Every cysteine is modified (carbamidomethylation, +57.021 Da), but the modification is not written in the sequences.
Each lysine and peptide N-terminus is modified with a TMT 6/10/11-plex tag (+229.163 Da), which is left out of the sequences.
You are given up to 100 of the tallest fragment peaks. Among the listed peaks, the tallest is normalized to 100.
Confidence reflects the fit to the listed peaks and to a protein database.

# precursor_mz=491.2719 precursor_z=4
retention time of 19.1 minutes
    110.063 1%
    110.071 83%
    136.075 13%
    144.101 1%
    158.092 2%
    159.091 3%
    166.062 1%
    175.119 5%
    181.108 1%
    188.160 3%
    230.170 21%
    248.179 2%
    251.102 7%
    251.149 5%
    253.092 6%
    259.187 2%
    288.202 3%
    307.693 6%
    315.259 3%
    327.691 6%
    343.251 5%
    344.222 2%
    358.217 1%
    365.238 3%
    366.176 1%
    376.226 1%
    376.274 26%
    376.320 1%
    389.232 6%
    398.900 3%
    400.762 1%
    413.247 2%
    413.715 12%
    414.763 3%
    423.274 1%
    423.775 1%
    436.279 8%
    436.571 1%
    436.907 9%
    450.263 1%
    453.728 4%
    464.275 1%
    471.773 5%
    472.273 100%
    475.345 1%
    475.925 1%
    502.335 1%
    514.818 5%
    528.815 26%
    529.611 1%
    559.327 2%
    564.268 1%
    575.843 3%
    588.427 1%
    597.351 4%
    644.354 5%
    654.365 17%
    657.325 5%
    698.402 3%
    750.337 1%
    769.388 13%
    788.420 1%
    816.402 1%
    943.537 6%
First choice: LRDTLDLHDYDK
Match probability: 99%
Not ruled out: nothing close
Calculated monoisotopic mass: 1961.0624 Da
Bond coverage: 9 of 11
Order taken from the database: R2-D3, Y10-D11
Annotation: 376.274 y1 +K, 654.365 y3 +YD, 327.691 y3++, 769.388 y4 +D, 453.728 y5++ +H, 343.251 b1 +L, 307.693 b3++ +RD, 358.217 b4++ +T, 414.763 b5++ +L, 943.537 b6 +D, 472.273 b6++, 528.815 b7++ +L, 597.351 b8++ +H, 436.907 b9+++ +D, 529.611 b11+++ +YD, 698.402 b4-NH3, 315.259 a1, 251.149 int LH, 253.092 int HD, 366.176 int DLH, 110.071 Imm-H, 136.075 Imm-Y, 230.170 intact tag

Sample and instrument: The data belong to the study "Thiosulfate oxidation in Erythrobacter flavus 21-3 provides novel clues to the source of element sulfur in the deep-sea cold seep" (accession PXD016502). Organism: Qipengyuania flava. Recorded for this sample: strain: 21-3; genome: CP032228; material: cells; genotype: wild type; medium: 2216E marine broth in artificial seawater. Digestion protease: trypsin. Mass spectrometer Q Exactive Plus, fragmentation HCD.